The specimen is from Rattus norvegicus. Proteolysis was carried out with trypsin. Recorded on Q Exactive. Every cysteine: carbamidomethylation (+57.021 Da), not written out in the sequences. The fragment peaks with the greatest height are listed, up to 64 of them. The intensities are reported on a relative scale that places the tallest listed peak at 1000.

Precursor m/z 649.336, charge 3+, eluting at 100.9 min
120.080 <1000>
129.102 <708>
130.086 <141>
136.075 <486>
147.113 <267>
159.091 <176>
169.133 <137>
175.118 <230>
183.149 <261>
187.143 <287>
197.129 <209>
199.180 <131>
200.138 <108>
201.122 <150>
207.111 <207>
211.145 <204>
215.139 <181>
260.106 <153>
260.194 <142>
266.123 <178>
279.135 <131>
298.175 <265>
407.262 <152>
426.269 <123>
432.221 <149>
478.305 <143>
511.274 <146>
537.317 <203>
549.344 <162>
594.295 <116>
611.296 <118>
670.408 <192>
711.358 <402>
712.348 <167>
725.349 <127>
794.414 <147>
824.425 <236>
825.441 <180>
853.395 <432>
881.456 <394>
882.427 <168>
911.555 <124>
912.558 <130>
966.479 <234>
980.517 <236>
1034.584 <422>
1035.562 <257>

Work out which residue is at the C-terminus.
K, lysine.

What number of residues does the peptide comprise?
Residues: 18.

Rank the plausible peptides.
GAMLTHQNIVSNMAAFLK
Chance of being right: 99%
Also possible: nothing close

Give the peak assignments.
Imm-F (120.080), y1-H2O (129.102), y1-NH3 (130.086), y1 (147.113), b3 (260.106), y2 (260.194), y3 (407.262), y8-H2O++ (432.221), y4 (478.305), y5 (549.344), b6 (611.296), y7 (794.414), b8 (853.395), y8 (881.456), b9 (966.479), y9 (980.517)

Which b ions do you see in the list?
b3, b6, b8 and b9.